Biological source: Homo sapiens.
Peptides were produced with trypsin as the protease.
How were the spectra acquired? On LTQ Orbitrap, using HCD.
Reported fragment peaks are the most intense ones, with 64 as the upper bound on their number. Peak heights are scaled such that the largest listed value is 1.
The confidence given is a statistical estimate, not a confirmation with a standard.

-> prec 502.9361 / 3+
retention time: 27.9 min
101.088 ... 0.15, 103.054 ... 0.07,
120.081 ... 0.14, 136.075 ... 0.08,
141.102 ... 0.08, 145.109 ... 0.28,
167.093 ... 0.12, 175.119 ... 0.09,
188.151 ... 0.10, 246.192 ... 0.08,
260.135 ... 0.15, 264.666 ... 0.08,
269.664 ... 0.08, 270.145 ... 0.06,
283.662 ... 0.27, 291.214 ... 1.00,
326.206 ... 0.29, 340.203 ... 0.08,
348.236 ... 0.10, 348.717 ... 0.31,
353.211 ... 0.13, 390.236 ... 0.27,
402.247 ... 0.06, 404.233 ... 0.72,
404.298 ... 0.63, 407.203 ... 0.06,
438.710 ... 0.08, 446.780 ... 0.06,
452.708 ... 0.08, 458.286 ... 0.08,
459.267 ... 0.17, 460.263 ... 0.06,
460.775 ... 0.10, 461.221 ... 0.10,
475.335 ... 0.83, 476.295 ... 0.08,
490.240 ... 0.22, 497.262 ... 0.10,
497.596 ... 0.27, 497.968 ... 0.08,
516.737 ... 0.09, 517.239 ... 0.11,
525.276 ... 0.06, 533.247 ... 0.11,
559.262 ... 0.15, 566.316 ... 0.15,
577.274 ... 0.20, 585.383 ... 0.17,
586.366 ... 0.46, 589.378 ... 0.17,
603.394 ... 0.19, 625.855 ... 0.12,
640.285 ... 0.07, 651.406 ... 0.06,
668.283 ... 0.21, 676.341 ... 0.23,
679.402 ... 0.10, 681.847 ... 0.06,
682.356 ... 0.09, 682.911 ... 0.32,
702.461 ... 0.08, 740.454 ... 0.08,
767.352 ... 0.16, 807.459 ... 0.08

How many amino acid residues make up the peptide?
10 residues long.

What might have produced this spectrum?
[iTRAQ4plex]-DFTC[Carbamidomethyl]VHQALK[iTRAQ4plex] [99%]

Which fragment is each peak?
291.214 = y1 | 404.298 = y2 | 475.335 = y3 | 603.394 = y4 | 740.454 = y5 | 260.135 = b1 | 407.203 = b2 | 668.283 = b4 | 767.352 = b5 | 452.708 = b6^2 | 516.737 = b7^2 | 585.383 = y4-H2O | 586.366 = y4-NH3 | 490.240 = b3-H2O | 640.285 = a4 | 497.262 = p-NH3^3 | 120.081 = Imm-F | 145.109 = tag ion | 517.239 = b7^2+i

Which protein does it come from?
Plasma protease C1 inhibitor (SERPING1, P05155), residues 202 to 211.

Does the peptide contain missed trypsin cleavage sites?
Zero missed sites.

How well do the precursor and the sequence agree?
Theoretical m/z 502.9374; mass error -2.6 ppm.